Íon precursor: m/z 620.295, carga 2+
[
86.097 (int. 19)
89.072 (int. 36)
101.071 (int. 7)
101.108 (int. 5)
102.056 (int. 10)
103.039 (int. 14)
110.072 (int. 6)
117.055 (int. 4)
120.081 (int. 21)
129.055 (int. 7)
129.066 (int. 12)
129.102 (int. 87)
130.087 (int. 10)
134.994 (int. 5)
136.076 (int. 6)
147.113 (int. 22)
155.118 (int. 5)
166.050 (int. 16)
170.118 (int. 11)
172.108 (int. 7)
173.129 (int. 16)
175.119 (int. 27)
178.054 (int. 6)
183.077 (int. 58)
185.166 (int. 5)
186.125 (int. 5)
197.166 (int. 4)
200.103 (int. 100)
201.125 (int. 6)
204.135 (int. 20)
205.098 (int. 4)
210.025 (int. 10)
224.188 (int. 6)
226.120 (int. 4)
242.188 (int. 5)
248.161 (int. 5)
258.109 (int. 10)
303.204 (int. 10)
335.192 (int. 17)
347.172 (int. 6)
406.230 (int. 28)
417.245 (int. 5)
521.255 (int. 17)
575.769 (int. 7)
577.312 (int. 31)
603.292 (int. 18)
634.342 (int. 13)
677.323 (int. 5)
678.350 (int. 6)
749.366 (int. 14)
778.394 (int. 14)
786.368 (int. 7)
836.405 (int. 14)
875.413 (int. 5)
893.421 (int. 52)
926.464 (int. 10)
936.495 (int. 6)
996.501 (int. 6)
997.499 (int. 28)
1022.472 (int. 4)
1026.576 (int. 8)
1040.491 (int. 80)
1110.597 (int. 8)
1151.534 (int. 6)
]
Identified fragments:
| m/z | ion |
|---|---|
| 147.11 | y1 |
| 248.16 | y2 |
| 335.19 | y3 |
| 406.23 | y4 |
| 521.26 | y5 |
| 634.34 | y6 |
| 749.37 | y7 |
| 836.41 | y8 |
| 893.42 | y9 |
| 1040.49 | y10 |
| 200.10 | b2 |
| 347.17 | b3 |
| 129.10 | y1-H2O |
| 130.09 | y1-NH3 |
| 875.41 | y9-H2O |
| 1022.47 | y10-H2O |
| 575.77 | y11-H2O 2+ |
| 183.08 | b2-NH3 |
| 172.11 | a2 |
| 205.10 | internal FG |
| 86.10 | imm. L/I |
| 101.07 | imm. Q |
| 101.11 | imm. K |
| 120.08 | imm. F |
Top hit: AQFGSDLDASTK (confidence 0.99)
Monoisotopic mass: 1238.5779 Da | Bond coverage: 10 of 11 | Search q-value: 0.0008 | Protein's organism: Saccharomyces cerevisiae | Precursor neutral mass: 1238.575 Da | Termini: one end was not made by the enzyme

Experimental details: Organisms in this study: Chlamydomonas reinhardtii and Saccharomyces cerevisiae. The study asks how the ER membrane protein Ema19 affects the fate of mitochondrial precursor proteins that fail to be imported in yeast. The sample: material: cell lysate; medium: full medium with 2% glucose; extract: GFP-Trap co-immunoprecipitation, on-bead tryptic digest. Proteins were subjected to digestion with trypsin. The measurements were made on Q Exactive HF. These are deconvoluted peaks, so an ion of higher charge, the precursor included, can appear at its 1+ m/z.